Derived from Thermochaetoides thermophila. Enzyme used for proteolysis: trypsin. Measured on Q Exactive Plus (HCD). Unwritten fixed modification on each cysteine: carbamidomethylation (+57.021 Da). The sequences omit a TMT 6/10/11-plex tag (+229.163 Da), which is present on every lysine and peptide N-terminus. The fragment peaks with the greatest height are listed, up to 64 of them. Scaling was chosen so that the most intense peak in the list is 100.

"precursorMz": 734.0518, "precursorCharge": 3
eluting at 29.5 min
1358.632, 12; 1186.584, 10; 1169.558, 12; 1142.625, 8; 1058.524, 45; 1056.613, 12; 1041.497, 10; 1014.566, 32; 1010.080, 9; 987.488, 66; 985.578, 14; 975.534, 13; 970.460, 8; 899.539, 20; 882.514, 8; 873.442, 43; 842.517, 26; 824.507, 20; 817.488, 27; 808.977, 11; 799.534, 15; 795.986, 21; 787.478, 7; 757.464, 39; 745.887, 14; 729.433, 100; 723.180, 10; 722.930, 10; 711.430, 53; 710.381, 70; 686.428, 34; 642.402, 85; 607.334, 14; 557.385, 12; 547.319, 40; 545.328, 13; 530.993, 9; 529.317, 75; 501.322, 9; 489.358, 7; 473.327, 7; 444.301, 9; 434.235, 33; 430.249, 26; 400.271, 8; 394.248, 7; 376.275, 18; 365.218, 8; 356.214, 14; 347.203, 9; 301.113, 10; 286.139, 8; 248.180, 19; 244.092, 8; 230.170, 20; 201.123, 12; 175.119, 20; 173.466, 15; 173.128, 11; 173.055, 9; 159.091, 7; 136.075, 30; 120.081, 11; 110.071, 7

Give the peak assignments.
imm. Y 136.08
internal GD 173.06
internal IS-CO 173.13
y(1)+ 175.12
internal IS 201.12
intact tag 230.17
internal DQ 244.09
internal LGD 286.14
internal GDQ 301.11
y(3)+ 347.20
b(2)+ 430.25
y(4)+ 434.24
a(3)+ 501.32
b(3)+ 529.32
y(5)+ 547.32
b(4)+ 642.40
y(6)+ 710.38
b(5)+ 729.43
b(6)-H2O+ 824.51
b(6)+ 842.52
y(7)+ 873.44
b(7)+ 899.54
y(8)-NH3+ 970.46
y(8)+ 987.49
b(8)+ 1014.57
y(9)-NH3+ 1041.50
y(9)+ 1058.52
b(9)+ 1142.63
y(10)-NH3+ 1169.56
y(10)+ 1186.58
y(12)+ 1358.63

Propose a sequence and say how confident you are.
AEVISLGDQANYYLSTAR
Confidence: firm, 99%
Also possible: -

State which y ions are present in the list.
y1, y3, y4, y5, y6, y7, y8, y9, y10 and y12.

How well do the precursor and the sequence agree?
Theoretical m/z = 734.0531, thus error = -1.8 ppm.

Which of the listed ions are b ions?
b2, b3, b4, b5, b6, b7, b8 and b9.